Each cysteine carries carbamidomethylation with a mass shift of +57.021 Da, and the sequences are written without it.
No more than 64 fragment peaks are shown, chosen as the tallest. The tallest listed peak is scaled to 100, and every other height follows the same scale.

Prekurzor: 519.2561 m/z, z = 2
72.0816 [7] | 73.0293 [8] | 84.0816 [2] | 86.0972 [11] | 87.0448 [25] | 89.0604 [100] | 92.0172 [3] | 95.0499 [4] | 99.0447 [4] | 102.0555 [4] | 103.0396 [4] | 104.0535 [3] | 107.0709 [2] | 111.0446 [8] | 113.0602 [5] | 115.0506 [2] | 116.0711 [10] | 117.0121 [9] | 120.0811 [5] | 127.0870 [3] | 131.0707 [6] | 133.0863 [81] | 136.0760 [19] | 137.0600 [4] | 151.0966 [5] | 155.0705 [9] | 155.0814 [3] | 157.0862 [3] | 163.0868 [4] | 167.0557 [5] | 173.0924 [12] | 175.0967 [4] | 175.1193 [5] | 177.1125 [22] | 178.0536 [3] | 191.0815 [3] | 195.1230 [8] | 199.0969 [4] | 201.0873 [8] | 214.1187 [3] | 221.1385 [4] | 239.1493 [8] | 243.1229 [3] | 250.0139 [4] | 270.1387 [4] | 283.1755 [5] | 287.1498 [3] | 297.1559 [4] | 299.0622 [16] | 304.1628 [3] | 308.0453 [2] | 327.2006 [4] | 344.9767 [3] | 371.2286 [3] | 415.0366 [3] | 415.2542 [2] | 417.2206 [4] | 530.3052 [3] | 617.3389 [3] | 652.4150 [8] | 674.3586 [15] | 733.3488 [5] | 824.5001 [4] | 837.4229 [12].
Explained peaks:
175.1193 y1
417.2206 y3
530.3052 y4
617.3389 y5
674.3586 y6
837.4229 y7
201.0873 b2
173.0924 a2
86.0972 Imm-L/I
102.0555 Imm-E
136.0760 Imm-Y
Proposed sequence: AEYGSLQNR, 0.99
Mods: none | Share of listed intensity explained: 17% | Source protein: Flagellin (hag, A0A0S4KVJ2) | Taxon: Candidatus Nitrospira | Observed mass: 1036.498 Da | Order not fixed by the main ion series: A1-E2, Q7-N8

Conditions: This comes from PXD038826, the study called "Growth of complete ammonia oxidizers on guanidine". The sample analysed here came from Candidatus Nitrospira inopinata. The protease used was trypsin. How were the spectra acquired? On Q Exactive HF, using HCD.